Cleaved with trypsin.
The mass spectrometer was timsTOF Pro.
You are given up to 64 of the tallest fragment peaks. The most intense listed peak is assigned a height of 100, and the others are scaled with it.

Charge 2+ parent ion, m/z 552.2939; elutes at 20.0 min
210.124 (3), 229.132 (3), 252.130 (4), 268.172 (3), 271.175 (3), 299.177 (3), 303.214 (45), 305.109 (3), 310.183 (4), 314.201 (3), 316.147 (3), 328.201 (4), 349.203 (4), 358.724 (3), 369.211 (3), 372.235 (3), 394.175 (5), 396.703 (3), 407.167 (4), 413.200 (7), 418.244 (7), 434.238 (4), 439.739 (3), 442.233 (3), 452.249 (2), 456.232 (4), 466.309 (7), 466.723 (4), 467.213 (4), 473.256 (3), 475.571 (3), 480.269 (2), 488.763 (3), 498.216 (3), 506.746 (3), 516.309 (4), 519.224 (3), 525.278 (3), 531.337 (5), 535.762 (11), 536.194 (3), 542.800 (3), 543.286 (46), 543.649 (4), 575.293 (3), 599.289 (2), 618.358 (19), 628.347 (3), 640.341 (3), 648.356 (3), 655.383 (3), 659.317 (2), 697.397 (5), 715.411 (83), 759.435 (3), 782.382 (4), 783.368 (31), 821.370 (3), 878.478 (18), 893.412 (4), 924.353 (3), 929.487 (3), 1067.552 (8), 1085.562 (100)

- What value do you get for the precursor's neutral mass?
  By the relation M = (m/z − 1.00728) × 2, M is 1102.573 Da.

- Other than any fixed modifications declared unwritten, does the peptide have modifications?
  No.

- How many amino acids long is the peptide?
  It has 9 residues.

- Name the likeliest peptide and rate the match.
  QPYPSLDKR (prob. 99%)

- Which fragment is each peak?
  m/z 303.214: y2
m/z 349.203: y6-18^2+
m/z 418.244: y3
m/z 439.739: y7^2+
m/z 456.232: b8-18^2+
m/z 543.286: precursor-18^2+
m/z 618.358: y5
m/z 697.397: y6-18
m/z 715.411: y6
m/z 783.368: b7-18
m/z 878.478: y7
m/z 929.487: b8